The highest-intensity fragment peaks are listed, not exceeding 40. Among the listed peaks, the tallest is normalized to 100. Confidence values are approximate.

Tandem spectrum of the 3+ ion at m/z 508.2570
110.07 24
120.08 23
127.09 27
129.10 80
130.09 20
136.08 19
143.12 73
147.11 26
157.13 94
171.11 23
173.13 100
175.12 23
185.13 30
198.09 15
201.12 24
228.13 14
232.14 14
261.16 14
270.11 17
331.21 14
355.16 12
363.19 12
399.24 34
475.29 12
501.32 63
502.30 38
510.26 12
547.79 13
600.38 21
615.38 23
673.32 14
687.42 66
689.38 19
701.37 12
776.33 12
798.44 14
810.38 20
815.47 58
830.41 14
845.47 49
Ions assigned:
| m/z | ion |
|---|---|
| 157.13 | a2 |
| 129.10 | y1-H2O |
| 185.13 | b2 |
| 147.11 | y1 |
| 110.07 | imm(H) |
| 120.08 | imm(F) |
| 130.09 | y1-NH3 |
| 810.38 | y6 |
| 136.08 | imm(Y) |
| 673.32 | y5 |
| 547.79 | y9++ |
| 363.19 | y3 |
| 510.26 | y4 |
Call: ALEDGVKHYFSEK, confident
Backbone bonds with an ion: 7 of 12
Observed mass: 1521.749 Da

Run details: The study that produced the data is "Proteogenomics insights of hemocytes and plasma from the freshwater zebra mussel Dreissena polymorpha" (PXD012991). Sample from Dreissena polymorpha. Proteins were subjected to digestion with trypsin. Instrument used: Q Exactive.